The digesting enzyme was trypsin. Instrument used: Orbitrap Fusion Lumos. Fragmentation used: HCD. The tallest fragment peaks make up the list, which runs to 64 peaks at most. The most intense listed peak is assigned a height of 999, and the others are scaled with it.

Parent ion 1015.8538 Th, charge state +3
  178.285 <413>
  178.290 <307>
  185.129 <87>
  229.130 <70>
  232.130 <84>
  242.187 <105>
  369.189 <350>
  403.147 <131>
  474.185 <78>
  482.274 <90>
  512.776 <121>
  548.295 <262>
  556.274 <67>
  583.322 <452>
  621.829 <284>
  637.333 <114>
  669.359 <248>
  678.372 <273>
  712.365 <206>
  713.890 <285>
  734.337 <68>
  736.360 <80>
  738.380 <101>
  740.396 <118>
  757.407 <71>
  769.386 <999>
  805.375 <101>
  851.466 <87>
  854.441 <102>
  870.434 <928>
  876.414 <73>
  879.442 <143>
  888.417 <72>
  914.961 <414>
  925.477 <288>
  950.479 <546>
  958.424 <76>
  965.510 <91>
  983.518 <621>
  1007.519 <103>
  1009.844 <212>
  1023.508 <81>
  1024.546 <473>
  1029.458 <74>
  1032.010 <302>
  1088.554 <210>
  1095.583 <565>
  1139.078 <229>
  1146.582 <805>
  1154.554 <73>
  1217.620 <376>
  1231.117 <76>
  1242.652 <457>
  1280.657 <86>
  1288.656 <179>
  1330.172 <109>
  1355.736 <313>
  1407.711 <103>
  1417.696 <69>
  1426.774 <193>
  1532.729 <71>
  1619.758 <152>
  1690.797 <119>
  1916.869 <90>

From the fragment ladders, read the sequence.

The precursor at m/z 1015.8538, charge 3+, has a neutral mass of 3044.540 Da.

y series, reading in from the C-terminus, initial value water plus a proton (19.018):
y2 232.130: +213.112 = a gap (could be G + R, or N + V, in either order)
y3 369.189: +137.059 = H
y4 482.274: +113.085 = L/I
y5 583.322: +101.048 = T
y6 712.365: +129.043 = E
y7 769.386: +57.021 = G
y8 870.434: +101.048 = T
y9 983.518: +113.084 = L/I
y10 1146.582: +163.064 = Y
y11 1217.620: +71.038 = A
y12 1288.656: +71.036 = A
y13 1417.696: +129.040 = E
y14 1532.729: +115.033 = D
y15 1619.758: +87.029 = S
y16 1690.797: +71.039 = A
Interval from the last y ion to the full peptide (MH+): 1354.75 = an unassigned stretch

b-ion series, N-terminus onward, starting at 1.007 (a proton):
b 556.274: +555.267 = an unassigned stretch
b 669.359: +113.085 = L/I
b 740.396: +71.037 = A
b 854.441: +114.045 = N
b 925.477: +71.036 = A
b 1024.546: +99.069 = V
b 1095.583: +71.037 = A
b 1242.652: +147.069 = F
b 1355.736: +113.084 = L/I
b 1426.774: +71.038 = A

These steps get as far as [gap 555.267]LANAVAFLASDEAAYLTGETLH[gap 213.112], leaving the gaps open. Each L may be isoleucine.

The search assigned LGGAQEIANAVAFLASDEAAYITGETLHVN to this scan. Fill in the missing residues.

555.267 Da is LGGAQE, whose residues add up to 555.265.
213.112 Da is VN, whose residues add up to 213.111.
Its calculated mass is 3044.509 Da, and the precursor gives 3044.540.

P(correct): 0.90
Annotation:
185.13	IA internal
232.13	y2
369.19	y3
403.15	ASDE internal
482.27	y4
556.27	b6
583.32	y5
669.36	b7
712.37	y6
740.40	b8
769.39	y7
854.44	b9
870.43	y8
925.48	b10
965.51	y9-H2O
983.52	y9
1007.52	b11-NH3
1009.84	precursor-H2O^3
1024.55	b11
1095.58	b12
1146.58	y10
1217.62	y11
1242.65	b13
1288.66	y12
1355.74	b14
1407.71	b28^2
1417.70	y13
1426.77	b15
1532.73	y14
1619.76	y15
1690.80	y16